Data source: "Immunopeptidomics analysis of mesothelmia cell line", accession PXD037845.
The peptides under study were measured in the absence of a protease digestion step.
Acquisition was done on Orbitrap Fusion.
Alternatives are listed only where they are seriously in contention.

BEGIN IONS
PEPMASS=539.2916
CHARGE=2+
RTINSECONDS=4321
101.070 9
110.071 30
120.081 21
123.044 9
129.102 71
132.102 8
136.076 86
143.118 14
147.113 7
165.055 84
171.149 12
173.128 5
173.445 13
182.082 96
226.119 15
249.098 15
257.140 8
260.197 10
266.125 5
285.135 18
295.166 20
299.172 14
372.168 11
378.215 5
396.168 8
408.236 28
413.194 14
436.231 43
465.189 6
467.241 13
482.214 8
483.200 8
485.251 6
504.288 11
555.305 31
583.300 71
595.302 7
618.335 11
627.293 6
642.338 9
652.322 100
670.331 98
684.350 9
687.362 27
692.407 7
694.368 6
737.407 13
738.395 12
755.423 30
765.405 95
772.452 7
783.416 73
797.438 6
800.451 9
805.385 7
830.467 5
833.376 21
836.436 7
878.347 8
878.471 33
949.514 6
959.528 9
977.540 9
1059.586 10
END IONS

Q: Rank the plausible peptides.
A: AVQHFSLLY, confident

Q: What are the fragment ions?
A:
b6-18 652.322
b6 670.331
y1 182.082
b7-18 765.405
imm Y 136.076
b7 783.416
b5 583.300
b4 436.231
a5 555.305
imm H 110.071
a7 755.423
a4 408.236
imm F 120.081
y2 295.166
internal HF 285.135
b3 299.172
a2 143.118
internal QHF 413.194
internal HFS 372.168
imm Q 101.070
a6 642.338
internal HF-28 257.140
internal HFSL 485.251
internal QH 266.125

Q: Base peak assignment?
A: Ion b6-18 is the peak at m/z 652.322: the first 6 residues (AVQHFS), charge 1+ after loss of water.

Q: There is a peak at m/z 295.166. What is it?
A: The peak at m/z 295.166 is assigned to y2, which represents the last 2 residues (LY), charge 1+.

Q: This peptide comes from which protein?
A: BOS complex subunit NCLN (NCLN, Q969V3), residues 542 to 550.